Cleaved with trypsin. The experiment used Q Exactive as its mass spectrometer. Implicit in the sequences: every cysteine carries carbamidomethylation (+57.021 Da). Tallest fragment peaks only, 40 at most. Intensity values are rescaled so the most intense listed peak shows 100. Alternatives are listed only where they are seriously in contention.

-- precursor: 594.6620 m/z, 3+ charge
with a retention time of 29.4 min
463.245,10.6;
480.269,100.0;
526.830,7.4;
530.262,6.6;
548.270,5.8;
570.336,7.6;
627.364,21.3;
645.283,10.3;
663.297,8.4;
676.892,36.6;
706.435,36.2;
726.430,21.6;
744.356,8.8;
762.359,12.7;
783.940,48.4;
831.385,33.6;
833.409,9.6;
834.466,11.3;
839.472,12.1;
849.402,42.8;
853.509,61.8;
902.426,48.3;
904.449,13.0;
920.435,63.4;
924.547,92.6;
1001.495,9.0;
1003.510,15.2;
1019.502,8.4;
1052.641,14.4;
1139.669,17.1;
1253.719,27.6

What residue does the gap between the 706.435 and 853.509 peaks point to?
The step is 147.074; phenylalanine (F) has residue mass 147.068 and matches it.

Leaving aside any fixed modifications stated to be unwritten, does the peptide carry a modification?
The answer is no.

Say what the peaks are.
y(4) 480.269; y(8) 924.547; y(7) 853.509; y(14)^2 783.940; y(12)^2 676.892; y(6) 706.435; y(11) 1253.719; y(13)^2 726.430; y(11)^2 627.364; y(10) 1139.669; y(9) 1052.641; y(15)^2 834.466; y(4)-NH3 463.245; y(10)^2 570.336; y(9)^2 526.830; b(10)-NH3^2 530.262

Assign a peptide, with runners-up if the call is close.
NTDVVNSKAFLLPHAR
Certainty: 99%

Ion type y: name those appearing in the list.
y4, y6, y7, y8, y9, y10, y11, y12, y13, y14 and y15.

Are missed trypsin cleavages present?
The missed-cleavage count is 1, with no cut after K8.

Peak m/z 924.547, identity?
The ion at m/z 924.547 is y(8), corresponding to the last 8 residues (AFLLPHAR), charge 1+.